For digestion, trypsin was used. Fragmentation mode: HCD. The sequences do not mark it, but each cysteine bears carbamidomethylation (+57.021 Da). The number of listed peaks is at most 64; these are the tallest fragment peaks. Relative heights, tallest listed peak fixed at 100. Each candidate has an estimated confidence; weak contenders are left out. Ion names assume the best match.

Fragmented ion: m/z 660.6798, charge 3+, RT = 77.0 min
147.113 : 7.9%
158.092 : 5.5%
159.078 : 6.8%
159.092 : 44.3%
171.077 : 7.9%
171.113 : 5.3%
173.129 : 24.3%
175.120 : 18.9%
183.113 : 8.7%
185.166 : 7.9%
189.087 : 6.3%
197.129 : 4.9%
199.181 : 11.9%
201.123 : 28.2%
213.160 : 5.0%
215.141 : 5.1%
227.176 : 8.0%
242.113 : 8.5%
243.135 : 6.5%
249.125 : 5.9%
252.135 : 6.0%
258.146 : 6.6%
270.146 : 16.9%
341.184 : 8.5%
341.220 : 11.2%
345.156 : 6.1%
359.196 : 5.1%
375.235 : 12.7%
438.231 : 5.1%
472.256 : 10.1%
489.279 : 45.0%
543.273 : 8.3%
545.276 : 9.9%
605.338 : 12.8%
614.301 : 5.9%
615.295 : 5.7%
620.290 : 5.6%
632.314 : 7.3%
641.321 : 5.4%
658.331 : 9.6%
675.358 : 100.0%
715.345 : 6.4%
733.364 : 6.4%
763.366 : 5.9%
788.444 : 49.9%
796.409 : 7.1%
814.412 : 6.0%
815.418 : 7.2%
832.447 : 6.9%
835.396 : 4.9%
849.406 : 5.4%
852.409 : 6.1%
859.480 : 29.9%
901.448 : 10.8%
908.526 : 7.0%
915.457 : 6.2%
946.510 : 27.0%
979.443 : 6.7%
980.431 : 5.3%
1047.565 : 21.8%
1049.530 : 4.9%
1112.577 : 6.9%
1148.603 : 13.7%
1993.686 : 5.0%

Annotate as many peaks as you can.
175.120 → y1
375.235 → y3
489.279 → y4
675.358 → y5
788.444 → y6
859.480 → y7
946.510 → y8
1047.565 → y9
1148.603 → y10
201.123 → b2
359.196 → b4
545.276 → b5
632.314 → b6
158.092 → y1-17
472.256 → y4-17
658.331 → y5-17
183.113 → b2-18
270.146 → b3-18
341.184 → b4-18
614.301 → b6-18
814.412 → b8-18
915.457 → b9-18
173.129 → a2
159.078 → internal SA
171.077 → internal TS-18
189.087 → internal TS
197.129 → internal LT-18
215.141 → internal LT
345.156 → internal SAW
159.092 → immonium W

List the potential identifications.
VTSAWSSLTTSALWNSIR - confident

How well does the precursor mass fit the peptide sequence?
Using the theoretical m/z of 660.6777, one obtains an error of +3.2 ppm.

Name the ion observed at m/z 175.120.
The peak at m/z 175.120 is y1: the last residue (R), charge 1+.